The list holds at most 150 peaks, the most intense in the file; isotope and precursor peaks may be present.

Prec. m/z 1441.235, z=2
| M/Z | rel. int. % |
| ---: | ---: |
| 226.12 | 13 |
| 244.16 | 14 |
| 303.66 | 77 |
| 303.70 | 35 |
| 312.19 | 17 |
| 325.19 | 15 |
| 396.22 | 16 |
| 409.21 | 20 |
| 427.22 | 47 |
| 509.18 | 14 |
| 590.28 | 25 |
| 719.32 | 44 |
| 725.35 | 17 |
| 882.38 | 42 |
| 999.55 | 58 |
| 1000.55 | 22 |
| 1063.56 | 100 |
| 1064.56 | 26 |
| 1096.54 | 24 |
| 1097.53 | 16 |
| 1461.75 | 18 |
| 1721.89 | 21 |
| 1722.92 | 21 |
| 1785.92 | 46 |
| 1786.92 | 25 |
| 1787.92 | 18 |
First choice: YPLTDYELTPQVAIVDPEFVM(ox)TVPK
Assignment confidence: 90%
Mods: oxidation on M21
Elemental formula: C134H205N27O41S
Monoisotopic mass: 2880.4507 Da
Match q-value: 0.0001
From protein: Aldehyde-alcohol dehydrogenase (adhE, A0AAX1K2M4)
Organism: Streptococcus mutans
Observed mass: 2880.455 Da
Order not shown by the fragments: Y1-D5, Y6-E7, L8-T9, P10-V12, A13-D16, P17-V23, P24-K25
Annotated peaks:
244.16 y2
1063.56 y9
1461.75 y13
1785.92 y16
590.28 b5
882.38 b7
1096.54 b9
999.55 y9-CH4SO
312.19 int. PLT
396.22 int. PQVA
427.22 int. PLTD
509.18 int. TDYE
1000.55 y9-CH4SO+i
1064.56 y9+i
1097.53 b9+i
1786.92 y16+i
1787.92 y16+2i

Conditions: Biological source: Streptococcus mutans serotype C. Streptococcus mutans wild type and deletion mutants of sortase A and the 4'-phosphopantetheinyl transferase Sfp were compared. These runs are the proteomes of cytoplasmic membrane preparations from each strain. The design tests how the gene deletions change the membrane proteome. The proteins had been digested by trypsin. Instrument | Q Exactive HF.